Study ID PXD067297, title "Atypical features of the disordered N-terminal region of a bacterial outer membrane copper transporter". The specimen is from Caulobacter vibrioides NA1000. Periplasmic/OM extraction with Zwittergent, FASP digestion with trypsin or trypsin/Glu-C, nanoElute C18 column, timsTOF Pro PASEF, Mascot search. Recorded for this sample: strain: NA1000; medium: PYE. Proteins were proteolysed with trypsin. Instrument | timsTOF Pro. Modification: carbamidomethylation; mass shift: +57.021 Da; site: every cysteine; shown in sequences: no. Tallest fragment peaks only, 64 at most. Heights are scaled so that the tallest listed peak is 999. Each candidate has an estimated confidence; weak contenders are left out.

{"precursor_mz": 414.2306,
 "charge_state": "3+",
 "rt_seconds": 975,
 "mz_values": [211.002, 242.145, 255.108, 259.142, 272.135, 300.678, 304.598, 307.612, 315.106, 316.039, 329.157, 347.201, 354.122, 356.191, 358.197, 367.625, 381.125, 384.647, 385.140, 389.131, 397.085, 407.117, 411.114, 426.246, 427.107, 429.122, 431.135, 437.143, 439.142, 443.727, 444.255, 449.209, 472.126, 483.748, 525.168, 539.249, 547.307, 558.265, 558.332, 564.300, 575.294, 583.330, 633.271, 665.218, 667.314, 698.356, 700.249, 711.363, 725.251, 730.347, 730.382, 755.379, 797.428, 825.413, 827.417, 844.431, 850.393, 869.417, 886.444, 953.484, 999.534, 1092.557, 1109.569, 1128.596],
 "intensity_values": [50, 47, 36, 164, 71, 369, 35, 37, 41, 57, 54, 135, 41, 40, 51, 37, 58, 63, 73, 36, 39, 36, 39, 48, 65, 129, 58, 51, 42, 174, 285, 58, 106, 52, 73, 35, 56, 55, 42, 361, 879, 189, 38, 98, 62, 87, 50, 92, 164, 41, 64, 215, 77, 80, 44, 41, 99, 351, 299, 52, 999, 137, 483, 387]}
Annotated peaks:
mz,ion
347.201,y3 +TAR
444.255,y4 +P
300.678,y5^2 +R
358.197,y6^2 +D
886.444,y8 +NG
443.727,y8^2
999.534,y9 +L
564.300,y10^2 +Q
797.428,b7
426.246,y4-H2O
583.330,y5-NH3
698.356,y6-NH3
755.379,y7-NH3
869.417,y8-NH3
1109.569,y10-H2O
272.135,DR internal
329.157,GDR internal
356.191,QLN internal
Leading candidate: LQLNGDRPTAR
Certainty: 99%
PTMs: none
Bonds covered: 7 of 10